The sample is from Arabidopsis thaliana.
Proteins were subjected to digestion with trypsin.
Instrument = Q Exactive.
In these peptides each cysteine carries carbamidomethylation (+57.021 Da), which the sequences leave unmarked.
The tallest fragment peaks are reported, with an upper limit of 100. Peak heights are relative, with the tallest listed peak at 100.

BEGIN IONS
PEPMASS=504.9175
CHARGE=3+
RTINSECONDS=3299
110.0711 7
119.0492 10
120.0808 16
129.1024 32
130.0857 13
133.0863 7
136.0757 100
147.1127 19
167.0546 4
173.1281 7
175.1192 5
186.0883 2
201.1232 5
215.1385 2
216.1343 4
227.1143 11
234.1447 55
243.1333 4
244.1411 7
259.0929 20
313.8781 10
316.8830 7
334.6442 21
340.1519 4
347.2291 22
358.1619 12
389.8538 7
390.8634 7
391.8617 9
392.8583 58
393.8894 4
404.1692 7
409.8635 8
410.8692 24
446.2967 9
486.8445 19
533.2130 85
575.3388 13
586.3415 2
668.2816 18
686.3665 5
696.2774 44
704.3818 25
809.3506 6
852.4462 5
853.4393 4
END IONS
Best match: SRCEYLEEVLSK, probability 0.99
Modified residues: only the fixed ones
Calculated mass: 1511.7290 Da
Error: +1.1 ppm
Matched intensity: 68%
Precursor neutral mass: 1511.731 Da
Residues the ladder does not order: S1-R2
Marked peaks: {"136.0757": "Y immonium", "533.2130": "b4+", "234.1447": "y2+", "696.2774": "b5+", "129.1024": "y1-H2O+", "704.3818": "y6+", "347.2291": "y3+", "259.0929": "int. EE", "147.1127": "y1+", "668.2816": "a5+", "130.0857": "y1-NH3+", "575.3388": "y5+", "358.1619": "int. EEV", "227.1143": "b2-NH3+", "446.2967": "y4+", "244.1411": "b2+", "404.1692": "b3+", "173.1281": "int. LS-CO", "201.1232": "int. LS", "686.3665": "y6-H2O+", "216.1343": "y2-H2O+", "243.1333": "int. LE", "340.1519": "int. EEV-H2O", "215.1385": "y4-NH3++"}